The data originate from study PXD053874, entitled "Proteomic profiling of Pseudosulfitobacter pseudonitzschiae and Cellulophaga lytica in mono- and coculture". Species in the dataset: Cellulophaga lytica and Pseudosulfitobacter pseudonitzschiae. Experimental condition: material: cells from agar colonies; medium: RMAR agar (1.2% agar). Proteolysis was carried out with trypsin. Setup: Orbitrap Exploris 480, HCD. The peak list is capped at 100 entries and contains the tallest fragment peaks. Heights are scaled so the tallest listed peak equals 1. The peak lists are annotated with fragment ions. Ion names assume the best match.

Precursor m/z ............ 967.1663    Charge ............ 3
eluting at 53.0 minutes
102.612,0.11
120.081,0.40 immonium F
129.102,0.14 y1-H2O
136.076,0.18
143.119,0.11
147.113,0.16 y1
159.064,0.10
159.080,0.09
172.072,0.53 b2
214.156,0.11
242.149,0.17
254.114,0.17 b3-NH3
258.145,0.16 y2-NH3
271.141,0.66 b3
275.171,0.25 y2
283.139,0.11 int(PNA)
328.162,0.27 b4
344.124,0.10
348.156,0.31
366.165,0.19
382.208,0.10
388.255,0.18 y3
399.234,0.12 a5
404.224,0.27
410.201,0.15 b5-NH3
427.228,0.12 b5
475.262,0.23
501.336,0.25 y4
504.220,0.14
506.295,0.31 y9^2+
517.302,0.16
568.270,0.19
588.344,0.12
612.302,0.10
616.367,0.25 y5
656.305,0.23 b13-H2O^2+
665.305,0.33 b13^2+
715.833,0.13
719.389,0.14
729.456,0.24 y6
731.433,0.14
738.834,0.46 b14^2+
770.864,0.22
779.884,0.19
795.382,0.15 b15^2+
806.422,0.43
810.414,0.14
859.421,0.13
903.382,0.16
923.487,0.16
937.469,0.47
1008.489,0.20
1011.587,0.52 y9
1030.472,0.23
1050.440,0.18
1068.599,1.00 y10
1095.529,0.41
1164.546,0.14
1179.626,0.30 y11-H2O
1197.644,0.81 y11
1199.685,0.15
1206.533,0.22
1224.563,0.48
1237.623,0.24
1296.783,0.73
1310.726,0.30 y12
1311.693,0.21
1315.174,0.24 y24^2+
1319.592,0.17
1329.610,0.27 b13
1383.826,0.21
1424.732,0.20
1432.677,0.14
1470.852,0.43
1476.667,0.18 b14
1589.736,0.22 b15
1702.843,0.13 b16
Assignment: NGVGVFDVSHMGEFLIEGPNALDLIQK, 0.99
Modifications: none | Formula: C130H203N33O40S | Precursor error: +6.4 ppm | Matched intensity: 50% | Bond coverage: 16 of 26 | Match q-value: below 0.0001 | Organism: Cellulophaga lytica | Observed mass: 2898.477 Da | Stretches of unproven order: N1-G2, F6-E13, P19-A21
Looks chimeric with: QIAEDKMVDLNAFTVESAMSMIAGTAR/3 at m/z 967.14, with b2 242.15, y4 404.22, y5 475.26, y6 588.34, y7 719.39, y8 806.42, y11 1095.53